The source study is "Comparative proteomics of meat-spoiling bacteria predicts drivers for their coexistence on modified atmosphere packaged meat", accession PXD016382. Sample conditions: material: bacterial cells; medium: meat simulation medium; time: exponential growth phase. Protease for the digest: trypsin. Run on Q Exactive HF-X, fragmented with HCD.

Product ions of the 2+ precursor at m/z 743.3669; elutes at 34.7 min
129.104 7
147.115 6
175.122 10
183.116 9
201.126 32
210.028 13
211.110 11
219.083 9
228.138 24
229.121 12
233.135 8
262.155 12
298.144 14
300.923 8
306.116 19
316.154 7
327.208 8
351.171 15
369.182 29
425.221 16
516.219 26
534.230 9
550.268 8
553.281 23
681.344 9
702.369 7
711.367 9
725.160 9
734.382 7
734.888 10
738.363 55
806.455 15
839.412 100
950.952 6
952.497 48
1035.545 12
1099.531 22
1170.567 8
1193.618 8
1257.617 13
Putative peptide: EVSAM[Oxidation]ITGQGAYSR
Confidence in the match: secure
Mods: oxidation on M5; Chemical formula: C61H100N18O23S; Monoisotopic mass: 1484.6929 Da; Mass error: +17.7 ppm; Matched intensity: 74%; Backbone bonds with an ion: 11 of 13; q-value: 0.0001; Precursor neutral mass: 1484.719 Da; Order not fixed by the main ion series: E1-V2, G10-A11
Annotation: 175.122 y1; 201.126 a2; 211.110 b2-18; 219.083 int AM[Oxidation]; 229.121 b2; 262.155 y2; 298.144 b3-18; 306.116 int SAM[Oxidation]; 316.154 b3; 369.182 b4-18; 425.221 y3; 516.219 b5-18; 534.230 b5; 550.268 y10^2; 553.281 y5; 681.344 y6; 711.367 p-64^2; 738.363 y7; 839.412 y8; 952.497 y9; 1099.531 y10; 1170.567 y11; 1257.617 y12